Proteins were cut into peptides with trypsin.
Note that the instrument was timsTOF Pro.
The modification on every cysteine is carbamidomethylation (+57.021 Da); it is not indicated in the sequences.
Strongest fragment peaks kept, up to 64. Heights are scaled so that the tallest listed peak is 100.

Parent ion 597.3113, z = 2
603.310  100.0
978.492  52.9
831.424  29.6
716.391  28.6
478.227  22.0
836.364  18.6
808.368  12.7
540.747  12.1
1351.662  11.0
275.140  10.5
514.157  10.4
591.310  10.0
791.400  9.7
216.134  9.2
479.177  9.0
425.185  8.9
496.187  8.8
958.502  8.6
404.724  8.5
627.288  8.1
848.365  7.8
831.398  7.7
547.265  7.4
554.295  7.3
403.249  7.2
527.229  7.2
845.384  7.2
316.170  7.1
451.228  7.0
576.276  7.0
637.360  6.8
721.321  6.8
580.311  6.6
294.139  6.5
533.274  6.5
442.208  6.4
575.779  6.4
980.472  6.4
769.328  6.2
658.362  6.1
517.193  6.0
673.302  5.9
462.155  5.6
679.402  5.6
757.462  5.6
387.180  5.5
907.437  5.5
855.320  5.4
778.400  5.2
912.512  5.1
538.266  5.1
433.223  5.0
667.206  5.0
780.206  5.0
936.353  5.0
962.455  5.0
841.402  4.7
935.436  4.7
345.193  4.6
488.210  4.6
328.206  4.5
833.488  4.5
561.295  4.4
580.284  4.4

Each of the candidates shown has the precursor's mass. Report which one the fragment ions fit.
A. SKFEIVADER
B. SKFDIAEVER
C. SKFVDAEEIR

B
Ion types: b and y; matched: 3 for A, 8 for B and 3 for C.

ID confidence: 0.99
Explained peaks: y(5)+ (603.310); y(6)+ +I (716.391); y(7)+ +D (831.424); y(8)+ +F (978.492); b(2)+ +SK (216.134); b(4)+ +FD (478.227); b(5)+ +I (591.310); b(7)+ +AE (791.400); b(3)-H2O+ (345.193)